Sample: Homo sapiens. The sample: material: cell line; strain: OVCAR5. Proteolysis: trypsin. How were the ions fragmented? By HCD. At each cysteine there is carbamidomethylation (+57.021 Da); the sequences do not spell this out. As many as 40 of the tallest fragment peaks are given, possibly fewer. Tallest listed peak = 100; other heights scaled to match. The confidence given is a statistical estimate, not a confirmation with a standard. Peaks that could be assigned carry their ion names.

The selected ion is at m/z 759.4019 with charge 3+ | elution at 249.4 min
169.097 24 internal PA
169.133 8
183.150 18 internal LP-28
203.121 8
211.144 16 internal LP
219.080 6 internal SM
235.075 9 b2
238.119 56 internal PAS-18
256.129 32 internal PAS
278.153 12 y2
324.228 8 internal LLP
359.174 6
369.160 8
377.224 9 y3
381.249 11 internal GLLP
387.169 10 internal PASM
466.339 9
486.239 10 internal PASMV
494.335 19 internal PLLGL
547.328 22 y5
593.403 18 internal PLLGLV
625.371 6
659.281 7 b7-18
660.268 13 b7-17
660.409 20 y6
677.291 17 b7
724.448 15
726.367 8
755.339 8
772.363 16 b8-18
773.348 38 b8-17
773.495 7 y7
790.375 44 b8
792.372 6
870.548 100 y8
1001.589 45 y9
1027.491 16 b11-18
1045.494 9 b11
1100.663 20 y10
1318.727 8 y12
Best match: M(+15.99)SANSGLLPASMVMPLLGLVMK, probability 99%
Modified residues: oxidation on M1
Theoretical neutral mass: 2275.1812 Da
Error: +1.2 ppm
Cleavages seen: 13 of 21
Protein: Dolichol kinase (DOLK, Q9UPQ8)
Protein positions: 75-96
Species: Homo sapiens
Precursor neutral mass: 2275.184 Da
Residues whose order the peaks leave open: M1-S2, A3-L7, P9-A10, G18-L19, M21-K22